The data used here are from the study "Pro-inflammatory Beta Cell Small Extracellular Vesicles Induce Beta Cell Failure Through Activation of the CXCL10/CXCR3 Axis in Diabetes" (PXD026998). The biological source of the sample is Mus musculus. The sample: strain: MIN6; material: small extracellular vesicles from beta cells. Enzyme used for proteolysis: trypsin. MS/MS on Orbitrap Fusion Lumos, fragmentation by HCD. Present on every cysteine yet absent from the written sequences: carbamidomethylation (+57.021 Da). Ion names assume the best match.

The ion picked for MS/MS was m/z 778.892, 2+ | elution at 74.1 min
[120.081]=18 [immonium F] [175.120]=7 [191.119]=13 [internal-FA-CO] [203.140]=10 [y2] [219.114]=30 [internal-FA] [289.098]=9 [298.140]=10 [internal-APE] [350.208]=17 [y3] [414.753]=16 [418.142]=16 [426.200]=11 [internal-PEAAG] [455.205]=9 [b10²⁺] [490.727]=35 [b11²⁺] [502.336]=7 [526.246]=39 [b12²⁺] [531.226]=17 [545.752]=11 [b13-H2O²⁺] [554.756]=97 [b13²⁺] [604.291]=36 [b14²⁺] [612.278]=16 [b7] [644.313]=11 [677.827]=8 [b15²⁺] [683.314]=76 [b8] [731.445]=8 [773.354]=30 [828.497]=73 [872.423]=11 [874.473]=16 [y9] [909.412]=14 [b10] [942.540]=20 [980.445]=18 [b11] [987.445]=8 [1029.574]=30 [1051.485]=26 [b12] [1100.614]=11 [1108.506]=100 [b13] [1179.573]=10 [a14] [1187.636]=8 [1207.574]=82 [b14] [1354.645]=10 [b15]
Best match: HSGTSAAAPEAAGVFAL
Estimated probability: 99%
Formula: C68H105N19O23
Theoretical neutral mass: 1555.7631 Da
Share of listed intensity explained: 72%
Bonds covered: 8 of 16
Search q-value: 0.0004
Protein: Neuroendocrine convertase 2 (Pcsk2, P21661)
Location: 379-395
Protein's organism: Mus musculus
Cleavage: one end was not made by the enzyme